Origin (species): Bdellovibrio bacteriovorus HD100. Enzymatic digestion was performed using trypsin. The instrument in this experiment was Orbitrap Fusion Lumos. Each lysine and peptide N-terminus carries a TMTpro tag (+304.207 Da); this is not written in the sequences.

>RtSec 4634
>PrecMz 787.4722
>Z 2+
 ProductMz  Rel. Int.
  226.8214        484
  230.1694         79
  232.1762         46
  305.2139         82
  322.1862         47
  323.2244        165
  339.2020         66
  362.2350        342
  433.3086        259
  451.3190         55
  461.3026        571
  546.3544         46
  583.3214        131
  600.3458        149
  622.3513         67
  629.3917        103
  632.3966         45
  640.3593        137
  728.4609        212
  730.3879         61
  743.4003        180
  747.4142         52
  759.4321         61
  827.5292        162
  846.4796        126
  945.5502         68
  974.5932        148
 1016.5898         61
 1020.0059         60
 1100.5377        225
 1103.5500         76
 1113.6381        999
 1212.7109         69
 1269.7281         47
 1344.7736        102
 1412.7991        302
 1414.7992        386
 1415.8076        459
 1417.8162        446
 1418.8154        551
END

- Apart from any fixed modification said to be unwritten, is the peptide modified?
  No, there is none to report.

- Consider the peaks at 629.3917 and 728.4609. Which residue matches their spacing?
  Peak-to-peak difference 99.0692; matches valine (V), residue mass 99.0684.

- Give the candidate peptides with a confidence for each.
  GVPAVVFPIQSR (0.99)

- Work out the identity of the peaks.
  600.35 [y5] | 747.41 [y6] | 846.48 [y7] | 945.55 [y8] | 1016.59 [y9] | 1113.64 [y10] | 1212.71 [y11] | 362.24 [b1] | 461.30 [b2] | 629.39 [b4] | 728.46 [b5] | 827.53 [b6] | 974.59 [b7] | 583.32 [y5-NH3] | 730.39 [y6-NH3] | 433.31 [a2] | 339.20 [int. PIQ] | 305.21 [cleaved tag]

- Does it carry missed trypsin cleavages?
  No missed cleavages.

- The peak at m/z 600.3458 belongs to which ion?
  m/z 600.3458 represents y5, namely the last 5 residues (PIQSR), charge 1+.